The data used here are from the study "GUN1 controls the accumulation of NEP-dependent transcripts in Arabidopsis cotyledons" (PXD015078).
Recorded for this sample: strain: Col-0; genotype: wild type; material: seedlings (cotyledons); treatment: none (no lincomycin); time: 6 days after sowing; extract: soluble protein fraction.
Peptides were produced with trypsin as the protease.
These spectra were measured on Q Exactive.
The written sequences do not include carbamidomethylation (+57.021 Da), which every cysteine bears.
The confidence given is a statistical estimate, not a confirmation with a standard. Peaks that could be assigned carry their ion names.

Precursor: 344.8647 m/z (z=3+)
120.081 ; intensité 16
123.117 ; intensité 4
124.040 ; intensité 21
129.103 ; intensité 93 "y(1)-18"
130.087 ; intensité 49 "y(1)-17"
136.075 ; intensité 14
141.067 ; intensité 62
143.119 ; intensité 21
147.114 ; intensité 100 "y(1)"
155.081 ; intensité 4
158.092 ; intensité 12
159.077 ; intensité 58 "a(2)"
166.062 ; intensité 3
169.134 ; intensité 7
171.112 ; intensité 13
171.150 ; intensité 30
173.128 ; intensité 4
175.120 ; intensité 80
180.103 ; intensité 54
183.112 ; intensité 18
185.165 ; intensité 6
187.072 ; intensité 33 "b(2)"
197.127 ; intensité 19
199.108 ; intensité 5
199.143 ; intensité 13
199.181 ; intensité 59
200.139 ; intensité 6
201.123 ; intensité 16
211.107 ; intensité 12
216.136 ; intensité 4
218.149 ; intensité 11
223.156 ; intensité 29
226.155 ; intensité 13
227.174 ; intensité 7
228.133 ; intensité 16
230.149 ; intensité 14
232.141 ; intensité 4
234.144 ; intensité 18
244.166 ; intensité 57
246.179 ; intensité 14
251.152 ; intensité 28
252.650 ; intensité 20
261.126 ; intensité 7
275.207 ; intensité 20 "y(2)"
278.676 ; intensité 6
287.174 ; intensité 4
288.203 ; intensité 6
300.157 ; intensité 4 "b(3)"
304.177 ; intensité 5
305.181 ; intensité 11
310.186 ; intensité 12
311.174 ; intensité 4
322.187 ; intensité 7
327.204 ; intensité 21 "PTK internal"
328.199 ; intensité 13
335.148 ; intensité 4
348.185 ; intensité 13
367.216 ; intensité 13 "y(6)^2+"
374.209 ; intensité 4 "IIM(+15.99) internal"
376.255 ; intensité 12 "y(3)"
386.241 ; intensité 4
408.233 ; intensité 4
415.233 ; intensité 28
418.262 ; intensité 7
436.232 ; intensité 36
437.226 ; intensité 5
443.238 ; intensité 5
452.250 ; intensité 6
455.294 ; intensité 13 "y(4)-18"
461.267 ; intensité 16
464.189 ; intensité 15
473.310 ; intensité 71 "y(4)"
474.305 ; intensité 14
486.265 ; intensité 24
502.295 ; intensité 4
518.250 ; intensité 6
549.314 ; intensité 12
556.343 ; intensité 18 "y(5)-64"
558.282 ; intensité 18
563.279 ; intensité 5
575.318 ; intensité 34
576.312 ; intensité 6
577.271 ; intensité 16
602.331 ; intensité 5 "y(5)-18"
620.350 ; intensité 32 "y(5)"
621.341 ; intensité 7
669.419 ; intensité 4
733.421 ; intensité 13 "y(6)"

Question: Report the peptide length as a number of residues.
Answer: 9 amino acid residues.

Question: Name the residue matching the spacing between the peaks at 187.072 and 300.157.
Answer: Gap of 113.085 observed, consistent with residue mass 113.084 for leucine or isoleucine (L/I).

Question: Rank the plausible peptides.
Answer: GEIIM(+15.99)PTKK 99%

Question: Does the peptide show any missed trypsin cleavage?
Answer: 1 missed: after K8.

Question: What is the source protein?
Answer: Large ribosomal subunit protein bL31c (RPL31, Q9FWS4), residues 127 to 135.